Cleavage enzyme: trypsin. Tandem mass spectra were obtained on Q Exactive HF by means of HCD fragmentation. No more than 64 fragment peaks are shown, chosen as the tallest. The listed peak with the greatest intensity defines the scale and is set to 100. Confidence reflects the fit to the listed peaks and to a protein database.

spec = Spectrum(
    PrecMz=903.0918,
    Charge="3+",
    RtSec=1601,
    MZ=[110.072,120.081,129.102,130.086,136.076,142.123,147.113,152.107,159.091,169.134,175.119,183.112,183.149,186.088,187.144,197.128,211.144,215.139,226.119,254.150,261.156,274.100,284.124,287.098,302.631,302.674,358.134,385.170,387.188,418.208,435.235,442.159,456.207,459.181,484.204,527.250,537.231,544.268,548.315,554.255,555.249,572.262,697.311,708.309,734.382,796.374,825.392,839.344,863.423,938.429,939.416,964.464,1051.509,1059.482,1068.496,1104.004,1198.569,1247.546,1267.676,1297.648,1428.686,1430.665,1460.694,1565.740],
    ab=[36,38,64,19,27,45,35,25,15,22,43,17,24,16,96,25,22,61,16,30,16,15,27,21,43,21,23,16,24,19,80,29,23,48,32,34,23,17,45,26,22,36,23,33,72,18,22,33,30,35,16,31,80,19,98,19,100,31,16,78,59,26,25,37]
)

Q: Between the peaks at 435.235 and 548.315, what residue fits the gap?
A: A residue mass of 113.084, that of leucine or isoleucine (L/I), matches the observed gap of 113.080.

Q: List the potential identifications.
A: LTGDNAPGETWHMVFSTEGEIPYR (prob. 99%)

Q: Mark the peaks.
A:
110.072: Imm-H
120.081: Imm-F
136.076: Imm-Y
159.091: Imm-W
175.119: y1
183.149: internal-IP-CO
186.088: internal-NA
187.144: a2
197.128: b2-H2O
211.144: internal-IP
215.139: b2
226.119: internal-APG
254.150: b3-H2O
284.124: internal-PGE
287.098: internal-GDN
358.134: internal-GDNA
385.170: internal-PGET
387.188: b4
418.208: y3-NH3
435.235: y3
484.204: b5-NH3
548.315: y4
554.255: b6-H2O
555.249: b6-NH3
572.262: b6
708.309: internal-PGETWH
734.382: y6
863.423: y7
938.429: b10-H2O
939.416: b10-NH3
964.464: y8
1051.509: y9
1059.482: y18-H2O(2+)
1068.496: y18(2+)
1104.004: y19(2+)
1198.569: y10
1297.648: y11
1428.686: y12
1565.740: y13

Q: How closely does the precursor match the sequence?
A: The calculated m/z equals 903.0867; accordingly, the error equals +5.6 ppm.

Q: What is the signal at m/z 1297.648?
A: mz=1297.648; ion=y11; description=the last 11 residues (VFSTEGEIPYR), charge 1+